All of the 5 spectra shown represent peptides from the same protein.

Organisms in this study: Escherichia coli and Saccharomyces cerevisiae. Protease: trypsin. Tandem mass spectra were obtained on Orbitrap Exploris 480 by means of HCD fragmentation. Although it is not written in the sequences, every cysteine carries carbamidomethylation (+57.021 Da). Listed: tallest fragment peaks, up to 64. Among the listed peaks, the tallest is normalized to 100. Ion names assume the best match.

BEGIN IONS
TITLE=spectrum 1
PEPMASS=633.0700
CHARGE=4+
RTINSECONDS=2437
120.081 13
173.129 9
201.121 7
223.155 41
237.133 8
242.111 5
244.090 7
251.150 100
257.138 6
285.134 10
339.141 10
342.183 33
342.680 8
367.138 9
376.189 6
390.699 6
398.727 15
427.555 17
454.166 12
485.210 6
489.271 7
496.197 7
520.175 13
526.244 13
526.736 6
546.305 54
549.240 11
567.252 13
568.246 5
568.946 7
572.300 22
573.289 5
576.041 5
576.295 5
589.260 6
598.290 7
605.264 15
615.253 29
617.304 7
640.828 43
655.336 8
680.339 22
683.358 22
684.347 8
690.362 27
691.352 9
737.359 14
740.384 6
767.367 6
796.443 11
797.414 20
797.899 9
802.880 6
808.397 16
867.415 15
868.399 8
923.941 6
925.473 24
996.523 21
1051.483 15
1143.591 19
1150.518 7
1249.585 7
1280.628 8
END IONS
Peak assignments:
376.189  y3
489.271  y4
546.305  y5
683.358  y6
342.183  y6(2+)
796.443  y7
398.727  y7(2+)
925.473  y8
996.523  y9
1143.591  y10
572.300  y10(2+)
1280.628  y11
640.828  y11(2+)
427.555  y11(3+)
690.362  y12(2+)
797.414  y14(2+)
617.304  y17(3+)
367.138  b4
454.166  b5
567.252  b6
680.339  b7
737.359  b8
808.397  b9
1051.483  b11
526.244  b11(2+)
767.367  b15(2+)
802.880  b16(2+)
867.415  b17(2+)
923.941  b18(2+)
549.240  b6-H2O
339.141  a4
223.155  int LH-CO
237.133  int VH
251.150  int LH
257.138  int HF-CO
285.134  int HF
120.081  F immonium
Suggested sequence: GGDHSILGAQDVVHFAELHGLNSR (99%)

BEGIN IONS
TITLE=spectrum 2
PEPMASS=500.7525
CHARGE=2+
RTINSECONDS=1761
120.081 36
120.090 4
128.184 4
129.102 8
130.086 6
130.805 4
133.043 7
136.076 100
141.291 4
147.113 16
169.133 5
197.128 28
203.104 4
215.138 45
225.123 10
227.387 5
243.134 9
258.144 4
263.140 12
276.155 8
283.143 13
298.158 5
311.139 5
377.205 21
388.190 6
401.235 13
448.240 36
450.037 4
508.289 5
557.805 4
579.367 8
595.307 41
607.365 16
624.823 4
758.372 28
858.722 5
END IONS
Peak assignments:
147.113  y1
276.155  y2
377.205  y3
448.240  y4
595.307  y5
298.158  y5(2+)
758.372  y6
243.134  b2
129.102  y1-H2O
130.086  y1-NH3
258.144  y2-H2O
225.123  b2-H2O
388.190  b3-H2O
215.138  a2
283.143  int YF-CO
311.139  int YF
120.081  F immonium
136.076  Y immonium
Suggested sequence: ELYFATEK (99%)

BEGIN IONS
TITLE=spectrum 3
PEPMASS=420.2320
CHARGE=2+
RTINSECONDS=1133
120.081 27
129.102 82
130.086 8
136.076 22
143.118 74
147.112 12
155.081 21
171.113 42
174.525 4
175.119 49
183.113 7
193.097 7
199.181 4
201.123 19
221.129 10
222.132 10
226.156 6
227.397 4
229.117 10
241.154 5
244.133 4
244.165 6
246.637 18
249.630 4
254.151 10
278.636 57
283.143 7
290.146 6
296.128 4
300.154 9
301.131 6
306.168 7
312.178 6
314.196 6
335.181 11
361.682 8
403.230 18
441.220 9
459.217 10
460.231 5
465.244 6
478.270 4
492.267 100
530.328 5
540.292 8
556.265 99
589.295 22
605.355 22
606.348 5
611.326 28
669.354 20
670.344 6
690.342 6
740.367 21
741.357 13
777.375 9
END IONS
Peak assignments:
175.119  y1
312.178  y2
459.217  y3
556.265  y4
278.636  y4(2+)
669.354  y5
335.181  y5(2+)
171.113  b2
492.267  y4-CH4SO
246.637  y4-CH4SO(2+)
605.355  y5-CH4SO
143.118  a2
Suggested sequence: GLLPM[Oxidation]HR (98%)

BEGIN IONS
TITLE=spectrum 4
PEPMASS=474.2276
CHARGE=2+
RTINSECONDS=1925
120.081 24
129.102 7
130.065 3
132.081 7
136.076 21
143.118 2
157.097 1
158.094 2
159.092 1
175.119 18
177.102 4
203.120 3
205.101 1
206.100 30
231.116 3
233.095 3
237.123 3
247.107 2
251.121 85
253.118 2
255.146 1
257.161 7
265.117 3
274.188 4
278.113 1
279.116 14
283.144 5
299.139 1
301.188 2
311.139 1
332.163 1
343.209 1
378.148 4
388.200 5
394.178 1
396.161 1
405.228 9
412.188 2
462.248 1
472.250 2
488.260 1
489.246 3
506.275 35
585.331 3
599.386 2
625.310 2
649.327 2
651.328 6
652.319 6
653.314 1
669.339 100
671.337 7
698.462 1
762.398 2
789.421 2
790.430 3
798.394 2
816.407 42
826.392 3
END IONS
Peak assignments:
175.119  y1
274.188  y2
405.228  y3
506.275  y4
669.339  y5
816.407  y6
279.116  b2
158.094  y1-NH3
257.161  y2-NH3
388.200  y3-NH3
488.260  y4-H2O
489.246  y4-NH3
651.328  y5-H2O
652.319  y5-NH3
798.394  y6-H2O
251.121  a2
203.120  int MV-CO
205.101  int TM-CO
231.116  int MV
233.095  int TM
237.123  int YT-CO
247.107  int YT-H2O
265.117  int YT
283.144  int FY-CO
311.139  int FY
332.163  int TMV
378.148  int YTM-H2O
394.178  int FYT-H2O
396.161  int YTM
412.188  int FYT
120.081  F immonium
136.076  Y immonium
Suggested sequence: MFYTMVR (99%)
Further peaks fit a co-eluting peptide: GVGFLEAPR/2 at m/z 473.26, with b2 157.097, y3 343.209, y4 472.250, y5 585.331, y7 789.421

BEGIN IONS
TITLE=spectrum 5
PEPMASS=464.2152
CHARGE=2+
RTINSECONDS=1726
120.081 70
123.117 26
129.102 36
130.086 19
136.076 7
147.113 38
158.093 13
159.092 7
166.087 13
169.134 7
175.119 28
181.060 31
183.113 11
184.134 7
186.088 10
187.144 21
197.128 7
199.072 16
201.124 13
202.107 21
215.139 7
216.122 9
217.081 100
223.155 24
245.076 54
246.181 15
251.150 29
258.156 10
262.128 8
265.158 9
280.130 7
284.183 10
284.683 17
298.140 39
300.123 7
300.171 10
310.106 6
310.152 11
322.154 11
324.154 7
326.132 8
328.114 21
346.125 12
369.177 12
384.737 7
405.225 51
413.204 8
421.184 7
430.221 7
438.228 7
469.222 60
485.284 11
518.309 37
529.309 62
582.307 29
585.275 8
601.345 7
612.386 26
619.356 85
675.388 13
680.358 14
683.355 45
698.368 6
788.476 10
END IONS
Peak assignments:
175.119  y1
322.154  y2
469.222  y3
582.307  y4
683.355  y5
245.076  b2
346.125  b3
158.093  y1-NH3
258.156  y2-CH4SO
405.225  y3-CH4SO
518.309  y4-CH4SO
619.356  y5-CH4SO
328.114  b3-H2O
217.081  a2
120.081  F immonium
Suggested sequence: DETLFM[Oxidation]R (99%)

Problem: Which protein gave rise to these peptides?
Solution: Bifunctional uridylyltransferase/uridylyl-removing enzyme (glnD, Q8X8Y6, Escherichia coli).

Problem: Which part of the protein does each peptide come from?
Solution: DETLFMR (365-371), MFYTMVR (379-385), GLLPMHR (434-440), GGDHSILGAQDVVHFAELHGLNSR (521-544), ELYFATEK (616-623).

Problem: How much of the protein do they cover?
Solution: 6%, that is 53 of 890 residues.